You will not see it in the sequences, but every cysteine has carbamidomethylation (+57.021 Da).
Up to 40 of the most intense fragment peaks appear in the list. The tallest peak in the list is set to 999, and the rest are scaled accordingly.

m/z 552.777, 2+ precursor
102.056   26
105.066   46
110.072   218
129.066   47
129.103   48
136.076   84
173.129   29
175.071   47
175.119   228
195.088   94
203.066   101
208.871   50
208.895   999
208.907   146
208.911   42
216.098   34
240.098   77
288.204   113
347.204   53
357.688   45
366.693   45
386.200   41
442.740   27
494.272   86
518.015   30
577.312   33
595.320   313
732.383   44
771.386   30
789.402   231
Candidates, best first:
#1 DSLGHTFATR (0.99)
Mods: none
Chemical formula: C47H73N15O16
Calculated monoisotopic mass: 1103.5360 Da
Matched intensity: 48%
Precursor neutral mass: 1103.539 Da
Stretches of unproven order: D1-S2, A8-T9
Annotated peaks: 595.320 (y5), 789.402 (y7), 175.119 (y1), 110.072 (Imm-H), 203.066 (b2), 195.088 (int(GH)), 494.272 (y4), 347.204 (y3), 175.071 (a2), 357.688 (y6-H2O^2+), 366.693 (y6^2+), 732.383 (y6), 386.200 (y7-H2O^2+), 577.312 (y5-H2O), 771.386 (y7-H2O), 442.740 (y8-H2O^2+)

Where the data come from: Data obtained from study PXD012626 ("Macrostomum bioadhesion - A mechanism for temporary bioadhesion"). Sample source (organism): Macrostomum lignano. The study identifies the proteins behind temporary adhesion in the flatworm Macrostomum lignano. Adhesive footprints from intact and tail-amputated worms, deglycosylated tail tissue, and lectin PNA pull-downs with blocked-lectin controls were analysed by LC-MS/MS after digestion with different proteases. Sample details: strain: DV1; material: tail tissue; extract: deglycosylated. The protease here was trypsin. Acquisition: HCD on Q Exactive.